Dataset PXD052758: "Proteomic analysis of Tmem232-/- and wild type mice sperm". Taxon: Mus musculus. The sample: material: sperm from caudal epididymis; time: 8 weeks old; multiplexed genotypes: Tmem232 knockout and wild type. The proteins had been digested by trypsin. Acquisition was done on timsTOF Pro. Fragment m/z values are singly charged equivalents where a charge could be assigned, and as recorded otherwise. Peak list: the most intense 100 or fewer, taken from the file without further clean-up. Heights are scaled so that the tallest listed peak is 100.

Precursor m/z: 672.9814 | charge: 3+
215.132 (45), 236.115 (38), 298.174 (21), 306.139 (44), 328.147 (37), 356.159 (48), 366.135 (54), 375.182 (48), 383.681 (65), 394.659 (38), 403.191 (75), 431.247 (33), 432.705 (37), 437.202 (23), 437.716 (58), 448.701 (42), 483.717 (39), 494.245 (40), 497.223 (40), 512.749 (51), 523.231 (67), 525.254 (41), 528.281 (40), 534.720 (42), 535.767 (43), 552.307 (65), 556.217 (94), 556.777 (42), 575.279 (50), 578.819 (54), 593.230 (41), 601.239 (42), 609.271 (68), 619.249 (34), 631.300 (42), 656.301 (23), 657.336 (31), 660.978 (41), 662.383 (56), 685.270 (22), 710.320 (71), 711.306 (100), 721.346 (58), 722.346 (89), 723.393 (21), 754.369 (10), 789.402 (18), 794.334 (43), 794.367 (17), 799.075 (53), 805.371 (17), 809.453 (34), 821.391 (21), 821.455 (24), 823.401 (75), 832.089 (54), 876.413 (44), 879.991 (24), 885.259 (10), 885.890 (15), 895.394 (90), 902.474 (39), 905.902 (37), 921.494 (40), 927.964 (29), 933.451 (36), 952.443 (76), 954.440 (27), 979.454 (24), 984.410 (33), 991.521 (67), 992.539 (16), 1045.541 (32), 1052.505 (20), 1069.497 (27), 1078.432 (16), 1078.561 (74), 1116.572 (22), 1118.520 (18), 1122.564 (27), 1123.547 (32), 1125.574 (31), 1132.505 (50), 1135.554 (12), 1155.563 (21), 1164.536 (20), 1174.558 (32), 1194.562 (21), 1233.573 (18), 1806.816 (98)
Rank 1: [Delta:H(2)C(2)]-IASEMAHEAVELTSSEMR
ID confidence: more likely than not, 75%
Ion assignments: b3 (298.17) | b7^2 (383.68) | y7-H2O^2 (403.19) | b9^2 (483.72) | y5 (609.27) | y6 (710.32) | y13-H2O^2 (721.35) | y7 (823.40) | b8 (895.39) | y8 (952.44) | y10 (1122.56) | b11 (1194.56) | y11-H2O (1233.57) | y16 (1806.82)